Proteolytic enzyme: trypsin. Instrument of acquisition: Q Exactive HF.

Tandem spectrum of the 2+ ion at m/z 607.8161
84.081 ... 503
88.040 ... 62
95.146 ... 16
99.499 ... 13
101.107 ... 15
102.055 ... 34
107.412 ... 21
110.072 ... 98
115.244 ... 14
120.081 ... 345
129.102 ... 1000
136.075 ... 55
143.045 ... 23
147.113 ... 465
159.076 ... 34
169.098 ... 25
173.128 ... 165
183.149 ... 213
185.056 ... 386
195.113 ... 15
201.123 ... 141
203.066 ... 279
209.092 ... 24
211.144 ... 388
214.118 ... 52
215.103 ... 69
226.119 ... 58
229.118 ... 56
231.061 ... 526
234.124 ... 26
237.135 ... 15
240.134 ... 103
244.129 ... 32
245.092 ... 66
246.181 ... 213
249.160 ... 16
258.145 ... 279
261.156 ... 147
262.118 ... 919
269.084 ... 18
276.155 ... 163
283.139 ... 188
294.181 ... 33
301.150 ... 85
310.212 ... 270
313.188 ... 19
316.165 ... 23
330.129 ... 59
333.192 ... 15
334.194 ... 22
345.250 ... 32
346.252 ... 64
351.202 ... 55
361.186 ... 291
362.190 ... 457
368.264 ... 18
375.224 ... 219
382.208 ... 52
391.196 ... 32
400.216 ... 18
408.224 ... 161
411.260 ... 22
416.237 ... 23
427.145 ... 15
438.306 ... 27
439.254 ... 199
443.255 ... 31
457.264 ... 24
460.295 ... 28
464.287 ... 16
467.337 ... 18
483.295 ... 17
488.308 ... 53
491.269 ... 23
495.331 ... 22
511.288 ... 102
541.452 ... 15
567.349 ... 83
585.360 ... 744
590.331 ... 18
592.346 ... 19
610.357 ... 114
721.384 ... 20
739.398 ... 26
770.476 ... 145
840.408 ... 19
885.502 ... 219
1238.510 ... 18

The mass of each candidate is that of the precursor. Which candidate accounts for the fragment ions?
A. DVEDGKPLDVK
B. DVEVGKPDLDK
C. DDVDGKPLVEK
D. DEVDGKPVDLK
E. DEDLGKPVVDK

Which one? C, DDVDGKPLVEK. The counts of b and y ions that match are 3 for A, 4 for B, 11 for C, 3 for D and 1 for E.

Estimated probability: 0.99
What each peak is:
- imm. K-NH3, 84.081
- a1, 88.040
- imm. K, 101.107
- imm. E, 102.055
- y1-H2O, 129.102
- y1, 147.113
- a2, 203.066
- b2, 231.061
- y2-H2O, 258.145
- y2, 276.155
- internal-DGK, 301.150
- internal-PLV, 310.212
- b3, 330.129
- y3, 375.224
- internal-VDGK, 400.216
- b4-H2O, 427.145
- internal-KPLV, 438.306
- internal-PLVE, 439.254
- y8 2+, 443.255
- y4, 488.308
- y5-H2O, 567.349
- y5, 585.360
- y7, 770.476
- b8, 840.408
- y8, 885.502